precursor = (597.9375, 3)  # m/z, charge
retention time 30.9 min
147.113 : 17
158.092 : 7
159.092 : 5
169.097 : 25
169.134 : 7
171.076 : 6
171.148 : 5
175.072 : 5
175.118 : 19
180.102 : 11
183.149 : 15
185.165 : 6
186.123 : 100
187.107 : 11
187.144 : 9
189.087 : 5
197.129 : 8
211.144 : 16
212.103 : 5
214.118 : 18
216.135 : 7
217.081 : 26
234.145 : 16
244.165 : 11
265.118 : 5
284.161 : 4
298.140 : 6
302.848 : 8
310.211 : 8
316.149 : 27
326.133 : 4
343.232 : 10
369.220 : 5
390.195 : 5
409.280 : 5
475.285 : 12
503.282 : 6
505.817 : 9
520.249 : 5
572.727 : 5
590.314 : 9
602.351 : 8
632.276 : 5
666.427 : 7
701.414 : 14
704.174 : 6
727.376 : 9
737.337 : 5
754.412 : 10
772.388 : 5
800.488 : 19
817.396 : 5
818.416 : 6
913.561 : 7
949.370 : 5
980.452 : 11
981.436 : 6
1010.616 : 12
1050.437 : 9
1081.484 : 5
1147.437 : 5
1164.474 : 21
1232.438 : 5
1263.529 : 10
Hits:
1) NVTDVVNTC[Cysteinyl]HDAGISK [probable]
Chemical formula: C71H118N22O28S2
Precursor mass error: -1.1 ppm
Share of listed intensity explained: 37%
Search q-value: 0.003
Protein's organism: Homo sapiens
Order not shown by the fragments: N1-V2, T3-V5, T8-C9, A12-I14
Ions assigned:
186.123 a2
316.149 int(VTD)
1164.474 y10
214.118 b2
147.113 y1
234.145 y2
475.285 y5
727.376 y7
1050.437 y9
590.314 y6
216.135 y2-H2O
298.140 b3-NH3
632.276 y11^2+

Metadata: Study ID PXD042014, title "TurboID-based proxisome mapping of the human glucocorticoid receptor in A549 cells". organism=Homo sapiens. Sample conditions: strain: A549; material: cells; extract: streptavidin pull-down of biotinylated proteins. The enzyme used for digestion was trypsin. Spectra from Q Exactive HF, fragmentation method HCD.